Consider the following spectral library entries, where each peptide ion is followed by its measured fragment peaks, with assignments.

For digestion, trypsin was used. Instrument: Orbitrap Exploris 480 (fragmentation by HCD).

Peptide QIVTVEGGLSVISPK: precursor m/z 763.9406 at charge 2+
120.081:238
129.102:109 = y1-H2O
136.075:152
173.128:187 = int. VT-CO
182.819:64
196.144:182
197.128:184
201.123:191 = int. VT
206.517:70
209.840:70
214.155:999 = a2
215.140:76
224.139:114 = b2-H2O
228.135:132 = int. GGL
242.150:617 = b2
244.165:284 = y2
250.119:76
315.112:157
323.208:280 = b3-H2O
324.190:132 = b3-NH3
331.197:398 = y3
341.218:225 = b3
345.123:79
407.227:345
424.254:136 = b4-H2O
425.238:190 = b4-NH3
426.198:84
442.262:95 = b4
444.281:164 = y4
506.295:99
571.022:73
614.818:84
630.382:243 = y6
754.939:342 = prec-H2O++
800.484:152 = y8
857.508:461 = y9
986.549:841 = y10
1085.619:390 = y11
1170.539:147
1186.665:734 = y12
1285.737:581 = y13
P(correct): 0.99

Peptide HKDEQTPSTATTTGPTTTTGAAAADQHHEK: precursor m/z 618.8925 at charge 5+
110.071:559 = H immonium
127.087:223 = int. GP-CO
129.102:305 = y1-H2O
130.086:211 = y1-NH3
136.076:238
155.081:255 = int. GP
157.097:244 = int. PS-CO
167.082:293 = int. PS-H2O
171.113:275
175.108:226 = int. TT-CO
181.097:190
185.092:527 = int. PS
203.102:269 = int. TT
242.113:198
256.130:214 = int. TGP
268.130:289 = int. TPS-H2O
286.140:218 = int. TPS
339.167:259
357.177:243 = int. PSTA
361.167:398 = b6-H2O++
370.172:225 = b6++
371.193:999
413.215:337 = y3
421.198:186
440.213:275
454.881:288
468.220:190 = y8++
503.735:537 = y9++
512.736:258 = b9++
530.245:225
534.257:224
539.253:518 = y10++
541.260:230
545.929:503 = y16+++
548.256:457 = b10++
550.274:203 = y4
567.767:493 = y11++
586.325:255
586.824:291
589.776:548 = b11-H2O++
598.781:264 = b11++
631.294:278
640.300:369 = b12-H2O++
667.858:188
668.359:278
668.813:546 = y13++
678.334:298 = y5
710.332:299 = y14-H2O++
719.339:761 = y14++
721.326:227 = b6-H2O
724.900:211
739.337:650 = b6
769.863:409 = y15++
775.354:200 = y6-H2O
793.359:380 = y6
818.389:688 = y16++
846.901:413 = y17++
864.396:588 = y7
897.424:191 = y18++
935.432:616 = y8
1006.469:586 = y9
1077.506:196 = y10
1134.529:421 = y11
1235.576:301 = y12
P(correct): 0.99

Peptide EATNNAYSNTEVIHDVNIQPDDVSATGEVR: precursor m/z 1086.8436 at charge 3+
127.284:38
173.092:58 = a2
175.119:48 = y1
183.076:32 = b2-H2O
201.087:63 = b2
216.098:60 = int. TN
229.093:44 = int. NN
274.187:71 = y2
284.124:44 = b3-H2O
300.130:42 = int. NNA
313.114:34
330.141:33 = int. TNN
398.165:32 = b4-H2O
401.176:47 = int. ATNN
460.250:37 = y4
467.186:35
495.182:64
512.209:75 = b5-H2O
513.191:85 = b5-NH3
530.222:39 = b5
561.297:44 = y5
566.220:58
573.274:132 = y11++
583.246:194 = b6-H2O
584.230:122 = b6-NH3
601.257:62 = b6
628.298:64 = y12-H2O++
632.336:52 = y6
707.346:37
719.368:146 = y7
746.310:33 = b7-H2O
747.294:42 = b7-NH3
818.435:141 = y8
896.409:37
926.444:77 = y17++
933.462:118 = y9
982.987:36 = y18++
995.480:46
1048.488:64 = y10
1109.519:39
1145.541:999 = y11
1148.067:44
1204.588:57 = y22++
1222.603:45
1239.593:52 = y23-NH3++
1248.101:226 = y23++
1255.586:51 = y12-H2O
1256.576:86 = y12-NH3
1273.598:199 = y12
1321.123:73 = y24-NH3++
1329.633:218 = y24++
1350.663:59
1365.153:117 = y25++
1385.666:41
1386.680:85 = y13
1414.165:39
1422.175:75 = y26++
1479.196:34 = y27++
1479.696:71 = y27++ 13C
1500.725:105 = y14
1513.727:45
1599.793:57 = y15
1714.821:71 = y16
1851.881:62 = y17
P(correct): 0.99

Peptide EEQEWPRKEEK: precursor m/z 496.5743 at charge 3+
129.066:235
129.102:539 = y1-H2O
130.050:72
130.065:56
130.086:203 = y1-NH3
132.081:59
147.112:292 = y1
157.060:91
159.091:549 = W immonium
167.081:282
187.087:58
195.076:546
213.087:460
223.071:76
230.113:57 = int. EQ-CO
231.097:332 = a2
240.098:222 = int. EQ-H2O
240.134:61
241.082:645 = b2-H2O
258.108:319 = int. EQ
258.144:229 = y2-H2O
259.092:62 = b2
276.155:256 = y2
288.134:97
351.129:90
369.140:335 = b3-H2O
384.721:251 = y6-H2O++
385.217:90 = y6-NH3++
387.187:55 = y3-H2O
393.726:824 = y6++
404.543:109
404.873:137
477.762:114 = y7-H2O++
478.258:123
478.753:62
478.893:69
486.766:646 = y7++
498.182:61 = b4-H2O
511.297:82 = int. PRKE
533.278:119
542.282:396 = y8-H2O++
551.287:411 = y8++
597.305:85
597.799:376
606.311:256 = y9-H2O++
606.804:999 = y9-NH3++
615.316:291 = y9++
640.341:131 = int. PRKEE
653.312:88
658.350:162
662.319:163
670.831:95 = y10-H2O++
679.839:94 = y10++
697.378:63
768.435:93 = y6-H2O
769.425:89 = y6-NH3
786.445:503 = y6
826.425:109
844.430:91
937.449:87
955.463:81
972.526:129 = y7
1066.494:90 = b8-NH3
1084.511:61
P(correct): 0.99

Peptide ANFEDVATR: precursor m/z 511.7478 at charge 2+
110.071:999
112.087:88 = R-NH3 immonium
115.086:70
120.081:416 = F immonium
127.086:90
129.066:57
129.102:572
130.086:89
136.075:234
141.065:113
141.102:187
143.118:107
147.112:160
155.081:199
158.092:104 = a2
159.091:118
167.092:362
169.060:75 = b2-NH3
171.113:57
173.092:516
175.119:463 = y1
186.087:168 = b2
187.071:57
187.107:300
189.086:67
199.180:114
201.087:223
204.134:60
205.097:101
209.103:80
215.138:84
226.118:133
243.133:74
276.134:113
288.202:82
347.203:59 = y3
361.207:157
408.224:53
429.738:131
446.272:130 = y4
458.247:73
494.108:122
496.287:85
547.281:56
561.299:188 = y5
561.779:56
570.299:138
576.313:59
584.351:608
595.645:75
614.655:52
614.987:90
633.334:148
634.297:79
658.800:118
659.303:242
690.341:163 = y6
721.409:470
780.406:100
795.397:97
837.406:195 = y7
927.466:257
1056.509:79
1064.527:58
P(correct): 0.99

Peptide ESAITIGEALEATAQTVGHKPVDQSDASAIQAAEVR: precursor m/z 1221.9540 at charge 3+
135.849:66
169.533:63
175.118:101 = y1
199.071:60 = b2-H2O
215.139:79 = int. IT
224.103:70
270.108:230 = b3-H2O
274.187:115 = y2
288.119:416 = b3
355.197:173
371.156:66
373.207:221 = a4
383.192:76 = b4-H2O
401.202:211 = b4
466.228:311
484.239:554 = b5-H2O
502.249:244 = b5
541.261:52
579.311:105
597.324:238 = b6-H2O
615.332:84 = b6
654.349:79 = b7-H2O
673.361:83 = y6
854.423:97 = b9-H2O
872.431:112 = b9
892.961:83 = y17++
944.518:61 = y9
989.998:156 = y19++
1015.550:167 = y10
1017.507:122
1039.540:61 = y20++
1055.207:121
1088.557:68
1088.886:250
1145.573:55 = y22-NH3++
1154.086:73 = y22++
1189.601:173 = y23++
1204.605:104
1205.599:105
1215.949:68 = prec-H2O+++
1216.283:205 = prec-NH3+++
1240.128:210 = y24++
1275.644:258 = y25++
1331.666:84 = y26-NH3++
1340.168:323 = y26++
1345.670:251 = y13
1393.710:74
1396.715:284 = y27++
1397.210:543 = y27++ 13C
1432.233:302 = y28++
1432.731:595 = y28++ 13C
1460.682:76 = y14
1496.752:182 = y29++
1516.253:58 = y30-H2O++
1516.752:134 = y30-NH3++
1525.260:999 = y30++
1561.727:65
1573.793:88
1581.805:271 = y31++
1632.332:383 = y32++
1632.828:839 = y32++ 13C
1656.816:415 = y16
1724.860:78 = b18-H2O
1725.852:95 = b18-NH3
P(correct): 0.99